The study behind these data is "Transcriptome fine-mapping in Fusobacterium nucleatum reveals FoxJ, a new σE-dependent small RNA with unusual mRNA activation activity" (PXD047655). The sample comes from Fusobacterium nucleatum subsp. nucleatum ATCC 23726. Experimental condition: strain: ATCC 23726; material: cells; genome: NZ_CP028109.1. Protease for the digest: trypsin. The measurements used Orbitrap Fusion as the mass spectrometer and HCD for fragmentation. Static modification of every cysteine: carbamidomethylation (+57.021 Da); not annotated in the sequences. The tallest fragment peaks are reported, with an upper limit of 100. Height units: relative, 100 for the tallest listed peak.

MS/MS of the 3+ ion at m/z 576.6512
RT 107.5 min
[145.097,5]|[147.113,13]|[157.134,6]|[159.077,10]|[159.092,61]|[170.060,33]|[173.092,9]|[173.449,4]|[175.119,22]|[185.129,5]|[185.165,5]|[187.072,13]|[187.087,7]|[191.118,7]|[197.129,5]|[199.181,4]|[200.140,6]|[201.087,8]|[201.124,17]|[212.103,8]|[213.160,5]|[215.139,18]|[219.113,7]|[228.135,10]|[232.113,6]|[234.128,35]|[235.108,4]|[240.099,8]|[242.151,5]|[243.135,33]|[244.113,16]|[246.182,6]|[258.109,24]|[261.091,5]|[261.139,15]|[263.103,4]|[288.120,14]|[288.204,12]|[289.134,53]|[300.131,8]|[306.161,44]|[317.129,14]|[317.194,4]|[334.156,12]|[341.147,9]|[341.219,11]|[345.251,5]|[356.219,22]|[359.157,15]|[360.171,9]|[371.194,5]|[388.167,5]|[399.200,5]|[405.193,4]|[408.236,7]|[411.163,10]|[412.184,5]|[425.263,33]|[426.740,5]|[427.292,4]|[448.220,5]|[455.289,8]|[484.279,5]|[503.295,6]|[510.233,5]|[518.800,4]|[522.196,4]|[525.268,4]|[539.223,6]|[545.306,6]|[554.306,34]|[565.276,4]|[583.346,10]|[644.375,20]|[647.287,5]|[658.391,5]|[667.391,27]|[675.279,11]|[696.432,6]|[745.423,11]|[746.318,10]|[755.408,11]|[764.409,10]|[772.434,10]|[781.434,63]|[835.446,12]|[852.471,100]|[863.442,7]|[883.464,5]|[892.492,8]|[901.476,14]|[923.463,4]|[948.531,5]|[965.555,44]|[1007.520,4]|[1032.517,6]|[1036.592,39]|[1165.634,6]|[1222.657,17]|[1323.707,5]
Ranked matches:
#1 LELVQLMEQGNQVVK	high
PTMs: none
Elemental formula: C75H130N20O24S
Error: +1.7 ppm
Share of listed intensity explained: 14%
Protein: Autotransporter beta-domain protein (HMPREF0397_1283, D5RDJ8)
Position in protein: 77-91
Precursor neutral mass: 1726.932 Da
Stretches of unproven order: L1-E2, G10-Q12
Identified fragments:
147.113	y1+
215.139	a2+
243.135	b2+
246.182	y2+
345.251	y3+
356.219	b3+
427.292	a4+
455.289	b4+
583.346	b5+
644.375	y6+
696.432	b6+
755.408	y7-NH3+
772.434	y7+
883.464	y8-H2O+
901.476	y8+
1032.517	y9+
Another precursor seems to contribute: WFATGEALANLEHLR, charge 3, m/z 576.63; its peaks: y1+ 175.119, y2+ 288.204, b2+ 334.156, b3+ 405.193, y3+ 425.263, y4+ 554.306, y5+ 667.391, y6+ 781.434, y7+ 852.471, y8+ 965.555, y9+ 1036.592, y10+ 1165.634, y11+ 1222.657, y12+ 1323.707